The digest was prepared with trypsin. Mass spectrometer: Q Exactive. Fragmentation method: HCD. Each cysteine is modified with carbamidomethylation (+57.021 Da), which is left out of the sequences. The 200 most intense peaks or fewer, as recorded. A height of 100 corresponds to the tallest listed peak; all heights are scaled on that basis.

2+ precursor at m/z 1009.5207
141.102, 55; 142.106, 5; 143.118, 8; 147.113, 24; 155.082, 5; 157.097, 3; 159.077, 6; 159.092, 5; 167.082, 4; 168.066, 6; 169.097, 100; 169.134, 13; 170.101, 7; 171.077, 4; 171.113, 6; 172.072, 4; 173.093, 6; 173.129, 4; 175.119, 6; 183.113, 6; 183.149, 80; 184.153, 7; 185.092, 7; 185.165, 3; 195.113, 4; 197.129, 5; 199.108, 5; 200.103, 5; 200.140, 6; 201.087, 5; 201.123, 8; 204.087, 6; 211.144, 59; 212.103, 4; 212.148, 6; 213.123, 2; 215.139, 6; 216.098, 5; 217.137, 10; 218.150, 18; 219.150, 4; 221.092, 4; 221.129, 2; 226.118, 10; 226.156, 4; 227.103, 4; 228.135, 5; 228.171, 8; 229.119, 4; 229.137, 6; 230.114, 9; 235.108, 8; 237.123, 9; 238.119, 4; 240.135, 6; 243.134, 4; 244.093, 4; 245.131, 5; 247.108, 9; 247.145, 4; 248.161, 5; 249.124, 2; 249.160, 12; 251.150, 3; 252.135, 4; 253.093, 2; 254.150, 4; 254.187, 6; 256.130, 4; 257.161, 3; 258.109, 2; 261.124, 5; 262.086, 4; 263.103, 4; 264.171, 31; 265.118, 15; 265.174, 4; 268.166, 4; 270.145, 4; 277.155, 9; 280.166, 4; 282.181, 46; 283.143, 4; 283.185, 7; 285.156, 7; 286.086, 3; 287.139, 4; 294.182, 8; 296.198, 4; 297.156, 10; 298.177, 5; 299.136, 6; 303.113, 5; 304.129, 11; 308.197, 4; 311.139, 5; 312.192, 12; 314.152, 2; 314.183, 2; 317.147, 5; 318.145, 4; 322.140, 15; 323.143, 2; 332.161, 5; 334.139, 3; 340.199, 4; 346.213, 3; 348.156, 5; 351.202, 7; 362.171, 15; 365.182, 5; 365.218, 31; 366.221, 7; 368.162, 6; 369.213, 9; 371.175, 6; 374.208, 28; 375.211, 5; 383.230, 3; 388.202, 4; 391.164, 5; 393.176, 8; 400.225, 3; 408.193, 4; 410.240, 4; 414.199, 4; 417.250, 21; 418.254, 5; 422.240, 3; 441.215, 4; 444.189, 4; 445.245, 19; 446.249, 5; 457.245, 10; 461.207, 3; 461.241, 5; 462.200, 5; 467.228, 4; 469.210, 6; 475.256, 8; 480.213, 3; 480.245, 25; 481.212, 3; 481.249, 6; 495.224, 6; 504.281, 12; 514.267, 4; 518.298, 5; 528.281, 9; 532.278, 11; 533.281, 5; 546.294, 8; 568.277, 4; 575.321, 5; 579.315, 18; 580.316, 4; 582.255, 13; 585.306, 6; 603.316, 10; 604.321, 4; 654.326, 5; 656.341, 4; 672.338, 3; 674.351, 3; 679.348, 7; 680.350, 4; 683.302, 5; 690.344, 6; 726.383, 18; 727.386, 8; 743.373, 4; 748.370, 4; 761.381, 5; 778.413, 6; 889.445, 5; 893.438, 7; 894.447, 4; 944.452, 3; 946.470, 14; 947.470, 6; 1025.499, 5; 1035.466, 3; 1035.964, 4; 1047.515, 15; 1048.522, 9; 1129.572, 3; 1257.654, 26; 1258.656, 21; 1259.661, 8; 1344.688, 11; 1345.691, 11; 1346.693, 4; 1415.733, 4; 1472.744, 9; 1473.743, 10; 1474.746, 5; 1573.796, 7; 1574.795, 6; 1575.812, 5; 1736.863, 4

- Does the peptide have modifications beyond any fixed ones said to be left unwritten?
  Negative.

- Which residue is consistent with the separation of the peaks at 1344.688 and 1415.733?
  The peaks are 71.045 apart, matching alanine (A) with residue mass 71.037.

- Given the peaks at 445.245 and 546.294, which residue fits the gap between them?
  A gap of 101.049 fits threonine (T), residue mass 101.048.

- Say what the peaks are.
  147.113 y1 +K | 218.150 y2 +A | 365.218 y3 +F | 480.245 y4 +D | 579.315 y5 +V | 726.383 y6 +F | 889.445 y7 +Y | 946.470 y8 +G | 1047.515 y9 +T | 1257.654 y11 +PI | 1344.688 y12 +S | 1415.733 y13 +A | 1472.744 y14 +G | 1573.796 y15 +T | 1736.863 y16 +Y | 169.097 b2 +AP | 282.181 b3 +I | 445.245 b4 +Y | 546.294 b5 +T | 603.316 b6 +G | 674.351 b7 +A | 761.381 b8 +S | 200.140 y2-H2O | 201.123 y2-NH3 | 264.171 b3-H2O | 528.281 b5-H2O | 585.306 b6-H2O | 656.341 b7-H2O | 743.373 b8-H2O | 141.102 a2 | 254.187 a3 | 417.250 a4 | 518.298 a5 | 575.321 a6 | 157.097 internal SP-CO | 159.077 internal TG | 167.082 internal SP-H2O | 183.149 internal PI-CO | 185.092 internal SP | 197.129 internal IT-H2O | 211.144 internal PI | 212.103 internal TGA-H2O | 215.139 internal IT | 216.098 internal GAS | 219.150 internal FV-CO | 221.092 internal GY | 230.114 internal TGA | 235.108 internal DF-CO | 237.123 internal YT-CO | 238.119 internal ASP-H2O | 247.108 internal YT-H2O | 247.145 internal FV | 249.160 internal IY-CO | 256.130 internal ASP | 263.103 internal DF | 265.118 internal YT | 277.155 internal IY | 280.166 internal SPI-H2O | 283.143 internal YF-CO | 294.182 internal PIT-H2O | 298.177 internal SPI | 304.129 internal YTG-H2O | 311.139 internal YF | 312.192 internal PIT | 317.147 internal TGAS | 322.140 internal YTG | 334.139 internal DFA | 362.171 internal FVD | 368.162 internal GYF | 369.213 internal ASPI | 374.208 internal PIY | 393.176 internal YTGA | 467.228 internal GYFV | 469.210 internal TGYF | 475.256 internal PIYT | 532.278 internal PIYTG | 679.348 internal PITGYF | 142.106 a2 iso1 | 170.101 b2 iso1 | 184.153 internal PI-CO iso1 | 212.148 internal PI iso1 | 265.174 b3-H2O iso1 | 283.185 b3 iso1 | 323.143 internal YTG iso1 | 366.221 y3 iso1 | 375.211 internal PIY iso1 | 418.254 a4 iso1 | 446.249 b4 iso1 | 481.249 y4 iso1 | 533.281 internal PIYTG iso1 | 580.316 y5 iso1 | 604.321 b6 iso1 | 680.350 internal PITGYF iso1 | 727.386 y6 iso1 | 947.470 y8 iso1 | 1048.522 y9 iso1 | 1258.656 y11 iso1 | 1259.661 y11 iso2 | 1345.691 y12 iso1 | 1346.693 y12 iso2 | 1473.743 y14 iso1 | 1474.746 y14 iso2 | 1574.795 y15 iso1

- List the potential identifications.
  APIYTGASPITGYFVDFAK (near certain)

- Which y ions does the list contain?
  y1, y2, y3, y4, y5, y6, y7, y8, y9, y11, y12, y13, y14, y15 and y16.

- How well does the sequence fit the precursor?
  The calculated m/z is 1009.5171, so the error is +3.6 ppm.